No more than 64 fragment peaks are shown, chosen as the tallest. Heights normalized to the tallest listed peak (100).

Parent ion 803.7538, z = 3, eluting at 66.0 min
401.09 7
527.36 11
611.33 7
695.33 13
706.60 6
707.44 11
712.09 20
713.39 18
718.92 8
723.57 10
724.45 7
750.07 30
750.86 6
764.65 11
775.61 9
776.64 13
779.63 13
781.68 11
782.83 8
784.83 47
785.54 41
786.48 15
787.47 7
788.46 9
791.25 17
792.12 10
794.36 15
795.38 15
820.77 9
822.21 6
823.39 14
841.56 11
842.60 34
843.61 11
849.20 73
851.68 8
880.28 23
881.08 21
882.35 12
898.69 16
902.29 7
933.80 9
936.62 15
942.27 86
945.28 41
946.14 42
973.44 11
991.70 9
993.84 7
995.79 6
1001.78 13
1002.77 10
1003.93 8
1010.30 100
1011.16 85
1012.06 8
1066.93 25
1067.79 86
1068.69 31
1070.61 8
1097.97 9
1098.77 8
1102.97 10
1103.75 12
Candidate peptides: {"GLADAVSVGAPAAQNNMPVILADSK": 0.90}
PTMs: none | Molecular formula: C103H173N29O35S | Calculated mass: 2408.2370 Da | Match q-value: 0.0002 | Source protein: Hemagglutinin/adhesin cwpV (cwpV, Q188W0) | Taxon: Clostridioides difficile | Order not shown by the fragments: G1-A5, P11-N16, P18-V19, A22-K25
Assignments: {"942.27": "y19++", "849.20": "y17++", "784.83": "y15++ or b17++", "842.60": "y8", "713.39": "b8", "898.69": "y18++", "823.39": "b10-H2O", "695.33": "b8-H2O", "882.35": "b19++", "841.56": "b10", "973.44": "y9", "843.61": "y8 isotope", "527.36": "b6", "820.77": "y16++", "991.70": "y20++", "718.92": "b16++", "1070.61": "y10-NH3", "995.79": "b21++"}

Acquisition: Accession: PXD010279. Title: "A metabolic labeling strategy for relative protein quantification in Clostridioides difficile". The sample under study is from Clostridioides difficile 630. Sample conditions: strain: 630Δerm; material: cells; extract: cytosolic protein fraction; medium: brain heart infusion (BHI) complex medium; time: late exponential phase; internal standard: 15N-labelled cells grown on 15N-CDCM. Peptides were produced with trypsin as the protease. The fragmentation method was CID, and the measurements were made on LTQ Orbitrap Velos. Fragment masses are of low resolution, good to about 0.5 m/z.